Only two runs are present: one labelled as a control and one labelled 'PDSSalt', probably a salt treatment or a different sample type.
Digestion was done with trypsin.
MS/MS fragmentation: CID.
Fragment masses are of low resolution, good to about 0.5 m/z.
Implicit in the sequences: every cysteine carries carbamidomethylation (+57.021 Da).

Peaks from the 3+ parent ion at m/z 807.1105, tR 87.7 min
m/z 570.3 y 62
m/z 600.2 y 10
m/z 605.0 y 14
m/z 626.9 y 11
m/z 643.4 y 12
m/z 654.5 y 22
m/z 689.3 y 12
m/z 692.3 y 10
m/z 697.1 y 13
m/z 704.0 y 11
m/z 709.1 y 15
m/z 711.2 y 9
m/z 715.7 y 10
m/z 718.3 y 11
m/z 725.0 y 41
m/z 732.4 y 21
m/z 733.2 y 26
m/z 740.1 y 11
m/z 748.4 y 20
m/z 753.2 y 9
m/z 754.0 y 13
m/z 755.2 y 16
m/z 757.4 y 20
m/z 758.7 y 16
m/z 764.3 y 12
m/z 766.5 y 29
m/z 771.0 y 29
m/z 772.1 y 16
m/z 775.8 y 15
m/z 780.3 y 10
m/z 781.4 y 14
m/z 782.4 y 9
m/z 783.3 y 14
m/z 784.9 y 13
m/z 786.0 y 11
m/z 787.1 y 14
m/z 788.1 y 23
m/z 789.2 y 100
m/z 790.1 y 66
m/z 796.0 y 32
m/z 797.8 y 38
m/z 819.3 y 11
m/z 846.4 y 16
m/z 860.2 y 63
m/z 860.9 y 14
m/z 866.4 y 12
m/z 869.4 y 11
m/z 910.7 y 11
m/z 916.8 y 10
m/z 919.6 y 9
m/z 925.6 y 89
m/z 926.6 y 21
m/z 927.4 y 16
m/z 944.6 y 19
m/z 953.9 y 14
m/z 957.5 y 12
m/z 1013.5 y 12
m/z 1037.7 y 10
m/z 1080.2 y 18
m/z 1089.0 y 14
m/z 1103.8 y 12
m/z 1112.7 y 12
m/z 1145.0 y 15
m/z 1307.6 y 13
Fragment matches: y5+ 570.3, y10+ 1013.5, y11+ 1112.7, y20++ 919.6, b11+ 866.4, b15++ 605.0, b16+ 1307.6, b16++ 654.5, b18++ 732.4, b19++ 775.8, b20++ 819.3, b22++ 925.6, b25++ 1080.2, b21-H2O++ 860.2, b17++ or y15-H2O++ 704.0, y8+ or b21++ 869.4
Match: SAPSPAAAAAAEAAAVVGSSVIPIVNK
Chance of being right: 90%
PTMs: none
Formula: C106H179N29O35
Theoretical neutral mass: 2418.3118 Da
Precursor mass error: -0.9 ppm
Intensity explained: 31%
Cleavages seen: 10 of 26
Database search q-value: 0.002
Measured neutral mass: 2418.310 Da